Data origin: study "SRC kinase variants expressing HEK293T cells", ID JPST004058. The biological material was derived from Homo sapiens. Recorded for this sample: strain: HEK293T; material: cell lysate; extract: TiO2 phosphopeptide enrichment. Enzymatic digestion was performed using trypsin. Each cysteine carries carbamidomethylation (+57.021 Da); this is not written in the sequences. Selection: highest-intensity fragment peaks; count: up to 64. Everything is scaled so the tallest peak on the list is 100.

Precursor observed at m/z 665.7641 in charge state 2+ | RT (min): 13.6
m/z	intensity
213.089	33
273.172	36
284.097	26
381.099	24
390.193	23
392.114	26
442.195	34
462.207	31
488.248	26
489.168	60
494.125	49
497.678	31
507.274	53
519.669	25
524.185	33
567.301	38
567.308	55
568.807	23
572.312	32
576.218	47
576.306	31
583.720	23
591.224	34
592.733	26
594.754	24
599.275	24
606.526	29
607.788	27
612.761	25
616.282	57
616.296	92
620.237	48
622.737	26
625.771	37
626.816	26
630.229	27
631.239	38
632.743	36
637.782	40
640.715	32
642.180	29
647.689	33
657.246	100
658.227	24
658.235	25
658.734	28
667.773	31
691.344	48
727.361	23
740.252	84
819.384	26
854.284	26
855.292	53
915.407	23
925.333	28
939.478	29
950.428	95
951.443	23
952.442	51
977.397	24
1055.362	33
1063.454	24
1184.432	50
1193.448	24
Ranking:
* HY[Phospho]MEVNSNEK (confident)
Modifications: phosphorylation on Y2 | Calculated mass: 1329.5061 Da | Mass error: +5.7 ppm | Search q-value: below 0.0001 | Source protein: Shugoshin 2 (SGO2, Q562F6) | Location: 961-970 | Order not shown by the fragments: E4-V5, E9-K10
Marked peaks:
p-NH3++	657.246
y8	950.428
b5	740.252
b3-H2O	494.125
b8	1055.362
y7	819.384
b6	854.284
b8-NH3++	519.669
b2	381.099
y9	1193.448
y3	390.193